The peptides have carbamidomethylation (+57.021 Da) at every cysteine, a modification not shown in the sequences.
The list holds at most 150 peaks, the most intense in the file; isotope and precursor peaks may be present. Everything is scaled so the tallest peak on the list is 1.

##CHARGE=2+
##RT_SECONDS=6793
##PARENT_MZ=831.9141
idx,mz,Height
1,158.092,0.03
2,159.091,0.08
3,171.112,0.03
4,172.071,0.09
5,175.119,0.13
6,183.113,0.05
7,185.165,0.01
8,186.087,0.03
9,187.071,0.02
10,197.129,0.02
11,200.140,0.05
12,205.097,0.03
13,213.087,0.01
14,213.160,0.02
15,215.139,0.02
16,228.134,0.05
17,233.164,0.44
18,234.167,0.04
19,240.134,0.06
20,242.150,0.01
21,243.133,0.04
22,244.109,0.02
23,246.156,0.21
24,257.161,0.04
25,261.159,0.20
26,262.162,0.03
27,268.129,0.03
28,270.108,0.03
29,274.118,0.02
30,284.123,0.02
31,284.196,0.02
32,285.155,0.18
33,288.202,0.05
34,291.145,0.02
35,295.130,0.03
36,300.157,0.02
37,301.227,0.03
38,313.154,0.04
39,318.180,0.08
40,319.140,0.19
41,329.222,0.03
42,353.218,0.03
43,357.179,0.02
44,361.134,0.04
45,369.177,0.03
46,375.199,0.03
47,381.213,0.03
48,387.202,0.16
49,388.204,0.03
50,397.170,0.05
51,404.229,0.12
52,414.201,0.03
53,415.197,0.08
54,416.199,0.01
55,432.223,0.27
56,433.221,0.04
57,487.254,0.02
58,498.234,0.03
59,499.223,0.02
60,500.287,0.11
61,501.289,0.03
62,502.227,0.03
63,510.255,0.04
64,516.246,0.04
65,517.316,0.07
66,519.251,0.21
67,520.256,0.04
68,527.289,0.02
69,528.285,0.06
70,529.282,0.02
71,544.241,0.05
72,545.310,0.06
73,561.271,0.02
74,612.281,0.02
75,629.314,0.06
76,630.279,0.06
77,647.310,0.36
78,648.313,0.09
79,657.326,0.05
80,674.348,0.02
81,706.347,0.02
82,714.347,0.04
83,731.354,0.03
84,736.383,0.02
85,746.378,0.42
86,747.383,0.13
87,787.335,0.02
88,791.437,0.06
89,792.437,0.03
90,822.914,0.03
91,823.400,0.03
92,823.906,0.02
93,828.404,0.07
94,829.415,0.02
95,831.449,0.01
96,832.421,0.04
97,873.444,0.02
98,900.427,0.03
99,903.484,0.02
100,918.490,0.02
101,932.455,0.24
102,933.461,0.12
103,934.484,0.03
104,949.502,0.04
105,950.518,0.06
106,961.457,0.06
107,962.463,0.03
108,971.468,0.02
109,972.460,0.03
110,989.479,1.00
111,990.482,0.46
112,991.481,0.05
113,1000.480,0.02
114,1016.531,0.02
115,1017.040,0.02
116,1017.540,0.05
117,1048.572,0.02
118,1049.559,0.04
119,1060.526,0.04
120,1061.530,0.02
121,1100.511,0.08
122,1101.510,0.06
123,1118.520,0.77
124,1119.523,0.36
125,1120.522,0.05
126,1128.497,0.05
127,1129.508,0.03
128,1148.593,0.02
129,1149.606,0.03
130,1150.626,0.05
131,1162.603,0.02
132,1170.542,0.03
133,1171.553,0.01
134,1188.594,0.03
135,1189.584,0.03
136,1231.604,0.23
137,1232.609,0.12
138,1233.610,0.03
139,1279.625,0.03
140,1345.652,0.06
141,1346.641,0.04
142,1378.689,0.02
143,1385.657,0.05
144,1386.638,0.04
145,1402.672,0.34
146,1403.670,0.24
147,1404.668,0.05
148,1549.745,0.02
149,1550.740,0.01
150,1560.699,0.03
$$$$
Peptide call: LFGNLEGWVQSGEAR
P(correct): 99%
Calculated monoisotopic mass: 1661.8162 Da
Precursor mass error: -1.5 ppm
Matched intensity: 75%
Backbone bonds with an ion: 14 of 14
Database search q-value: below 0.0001
Protein match: Type I phosphodiesterase/nucleotide pyrophosphatase family protein (SPO3000, Q5LP50)
Location: 54-68
Identified fragments: 175.119 is y1 | 246.156 is y2 | 375.199 is y3 | 519.251 is y5 | 647.310 is y6 | 746.378 is y7 | 932.455 is y8 | 989.479 is y9 | 1118.520 is y10 | 1345.652 is y12 | 1402.672 is y13 | 1549.745 is y14 | 261.159 is b2 | 318.180 is b3 | 432.223 is b4 | 545.310 is b5 | 674.348 is b6 | 1231.604 is b11 | 158.092 is y1-NH3 | 502.227 is y5-NH3 | 630.279 is y6-NH3 | 971.468 is y9-H2O | 972.460 is y9-NH3 | 1100.511 is y10-H2O | 1385.657 is y13-NH3 | 415.197 is b4-NH3 | 528.285 is b5-NH3 | 657.326 is b6-NH3 | 714.347 is b7-NH3 | 900.427 is b8-NH3 | 233.164 is a2 | 404.229 is a4 | 517.316 is a5 | 822.914 is precursor-H2O(2+) | 823.400 is precursor-NH3(2+) | 187.071 is internal-EG | 200.140 is internal-NL-CO | 205.097 is internal-FG | 215.139 is internal-LE-CO | 228.134 is internal-NL | 243.133 is internal-LE | 244.109 is internal-GW | 285.155 is internal-GNL | 300.157 is internal-LEG | 319.140 is internal-FGN | 357.179 is internal-NLE | 414.201 is internal-GNLE | 159.091 is imm(W) | 234.167 is a2 isotope | 262.162 is b2 isotope | 416.199 is b4-NH3 isotope | 520.256 is y5 isotope | 648.313 is y6 isotope | 747.383 is y7 isotope | 823.906 is precursor-NH3(2+) isotope | 933.461 is y8 isotope | 990.482 is y9 isotope | 991.481 is y9 2nd isotope | 1101.510 is y10-H2O isotope | 1119.523 is y10 isotope | 1120.522 is y10 2nd isotope | 1232.609 is b11 isotope | 1233.610 is b11 2nd isotope | 1403.670 is y13 isotope | 1404.668 is y13 2nd isotope | 1550.740 is y14 isotope
Likely co-fragmented peptide: NGQAQVAESGLDLVLATPPAMGGNGK (3+, m/z 832.42): 172.071 is b2 | 499.223 is b5 | 731.354 is y8 | 828.404 is y9 | 1000.480 is y11 | 1170.542 is b12

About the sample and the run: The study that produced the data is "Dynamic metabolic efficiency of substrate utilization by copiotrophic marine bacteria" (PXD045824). Species listed for the study: Alteromonas macleodii and Ruegeria pomeroyi DSS-3. Conditions of this sample: strain: DSS-3; material: cells; medium: acetate. Proteins were digested with trypsin. Data were collected on Orbitrap Fusion.